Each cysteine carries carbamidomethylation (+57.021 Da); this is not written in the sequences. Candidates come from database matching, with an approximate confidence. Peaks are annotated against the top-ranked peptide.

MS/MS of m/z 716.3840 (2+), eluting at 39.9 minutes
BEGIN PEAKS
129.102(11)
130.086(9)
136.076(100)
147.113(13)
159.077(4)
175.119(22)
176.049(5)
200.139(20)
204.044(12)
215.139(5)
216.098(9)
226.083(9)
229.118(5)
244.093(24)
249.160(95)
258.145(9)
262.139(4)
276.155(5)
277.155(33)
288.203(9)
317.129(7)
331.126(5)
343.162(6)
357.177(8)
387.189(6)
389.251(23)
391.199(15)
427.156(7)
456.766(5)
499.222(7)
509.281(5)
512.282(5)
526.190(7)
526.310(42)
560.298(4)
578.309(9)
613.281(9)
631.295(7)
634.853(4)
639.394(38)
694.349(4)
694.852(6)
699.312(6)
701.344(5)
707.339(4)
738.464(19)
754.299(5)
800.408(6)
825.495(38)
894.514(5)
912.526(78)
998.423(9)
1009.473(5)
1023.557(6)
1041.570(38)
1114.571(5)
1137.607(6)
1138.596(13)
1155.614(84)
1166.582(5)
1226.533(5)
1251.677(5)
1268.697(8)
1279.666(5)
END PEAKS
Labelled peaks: 175.119 (y1+) | 288.203 (y2+) | 389.251 (y3+) | 526.310 (y4+) | 639.394 (y5+) | 738.464 (y6+) | 825.495 (y7+) | 912.526 (y8+) | 456.766 (y8++) | 1041.570 (y9+) | 1155.614 (y10+) | 578.309 (y10++) | 1268.697 (y11+) | 634.853 (y11++) | 277.155 (b2+) | 391.199 (b3+) | 509.281 (y4-NH3+) | 894.514 (y8-H2O+) | 1023.557 (y9-H2O+) | 512.282 (y9-H2O++) | 1137.607 (y10-H2O+) | 1138.596 (y10-NH3+) | 1251.677 (y11-NH3+) | 249.160 (a2+) | 215.139 (int. TL) | 216.098 (int. NE-CO) | 226.083 (int. NE-H2O) | 244.093 (int. NE) | 331.126 (int. NES) | 357.177 (int. LNE) | 136.076 (imm. Y)
Top candidate: YLNESSVLHTLR - confident, 99%
Chemical formula: C63H102N18O20
Theoretical neutral mass: 1430.7518 Da
Error: +1.2 ppm
Explained intensity: 77%
Protein match: Unconventional myosin-XVIIIa (MYO18A, Q92614)
Position in protein: 415-426

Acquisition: The analysed material came from Homo sapiens. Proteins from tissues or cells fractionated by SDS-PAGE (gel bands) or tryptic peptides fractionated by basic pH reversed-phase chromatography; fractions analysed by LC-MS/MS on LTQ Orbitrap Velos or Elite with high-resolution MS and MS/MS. Sample details: clinical group: histologically normal; time: adult; material: monocytes; extract: basic reversed-phase peptide fractionation; method: basic reversed-phase fractionation, LTQ Orbitrap Elite; fraction: 25. Fragment ions were generated by HCD.